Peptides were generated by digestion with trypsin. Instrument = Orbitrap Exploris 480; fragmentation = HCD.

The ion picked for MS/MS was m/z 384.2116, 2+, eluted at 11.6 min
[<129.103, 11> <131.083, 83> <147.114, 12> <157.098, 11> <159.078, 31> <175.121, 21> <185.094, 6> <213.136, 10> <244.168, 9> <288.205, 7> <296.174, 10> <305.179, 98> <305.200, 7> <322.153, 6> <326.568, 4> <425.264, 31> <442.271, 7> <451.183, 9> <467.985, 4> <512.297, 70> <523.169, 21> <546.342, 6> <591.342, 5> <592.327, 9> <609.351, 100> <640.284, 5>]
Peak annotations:
y1 +R: 175.121
y3 +LH: 425.264
y4 +S: 512.297
y5 +P: 609.351
y5++: 305.179
b2 +TG: 159.078
y5-H2O: 591.342
y5-NH3: 592.327
y5-H2O++: 296.174
a2: 131.083
int PS-CO: 157.098
int PS: 185.094
Candidate peptides:
* TGPSLHR	good, 90%
Modifications: none
Calculated monoisotopic mass: 766.4086 Da
Mass error: +0.1 ppm
Matched intensity: 80%
Stretches of unproven order: T1-G2, L5-H6